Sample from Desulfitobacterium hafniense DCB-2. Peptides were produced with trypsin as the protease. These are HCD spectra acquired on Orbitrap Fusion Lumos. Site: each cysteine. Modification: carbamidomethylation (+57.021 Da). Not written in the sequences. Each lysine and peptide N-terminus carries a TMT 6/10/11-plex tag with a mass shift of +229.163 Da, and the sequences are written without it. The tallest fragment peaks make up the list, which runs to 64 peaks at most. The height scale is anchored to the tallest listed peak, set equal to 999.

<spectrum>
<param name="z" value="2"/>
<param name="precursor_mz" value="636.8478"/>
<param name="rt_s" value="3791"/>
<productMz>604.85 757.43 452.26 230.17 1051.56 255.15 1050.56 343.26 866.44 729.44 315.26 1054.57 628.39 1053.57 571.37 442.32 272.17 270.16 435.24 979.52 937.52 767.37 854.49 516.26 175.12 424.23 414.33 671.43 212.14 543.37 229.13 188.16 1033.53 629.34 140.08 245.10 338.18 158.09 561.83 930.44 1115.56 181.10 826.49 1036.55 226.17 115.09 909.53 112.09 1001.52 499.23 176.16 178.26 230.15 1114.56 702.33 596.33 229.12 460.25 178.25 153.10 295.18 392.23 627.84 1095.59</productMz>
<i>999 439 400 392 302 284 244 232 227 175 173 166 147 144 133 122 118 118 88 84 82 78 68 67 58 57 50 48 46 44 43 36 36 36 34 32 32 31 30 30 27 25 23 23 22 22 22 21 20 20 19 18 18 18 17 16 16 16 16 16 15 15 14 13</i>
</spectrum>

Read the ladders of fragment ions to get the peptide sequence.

The precursor at m/z 636.8478 with charge 2+ has a neutral mass of 1271.681 Da.

The y series goes from the C-terminus, and its starting value is water plus a proton (19.018):
y1 175.12: +156.10 = R
y2 272.17: +97.05 = P
y4 516.26: +244.09 = a gap that may be M(+15.99) + P (this step gives no order)
y 702.33: +186.07 = a gap that may be W, or A + D, or E + G (this step gives no order)
y 930.44: +228.11 = a gap that may be D + L/I, or E + V, or M + P (this step gives no order)
Intact peptide (MH+) less the final y ion: 342.25 = L/I with the terminal +229.16

Beginning at a proton (1.007), read the b ions from the N-terminus:
b1 343.26: +342.25 = L/I with the terminal +229.16
b2 442.32: +99.06 = V
b3 571.37: +129.05 = E
b4 628.39: +57.02 = G
b5 757.43: +129.04 = E
b6 854.49: +97.06 = P
b7 1001.52: +147.03 = M(+15.99)
From the last b ion up to MH+ less water: 253.16 = a gap that may be P + R (this step gives no order)

Sequence matched: IVEGEPM[Oxidation]PR (theoretical mass 1271.675 Da). Telling L from I takes more than these masses.

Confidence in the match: confident
Fragment assignments:
112.09  imm. R-17
158.09  y1-17
175.12  y1
230.17  tag ion
255.15  y2-17
272.17  y2
315.26  a1
343.26  b1
414.33  a2
442.32  b2
452.26  y4-64
499.23  y4-17
516.26  y4
543.37  a3
571.37  b3
604.85  p-64(2+)
627.84  p-18(2+)
628.39  b4
702.33  y6
729.44  a5
757.43  b5
767.37  y7-64
826.49  a6
854.49  b6
866.44  y8-64
930.44  y8
937.52  b7-64
1001.52  b7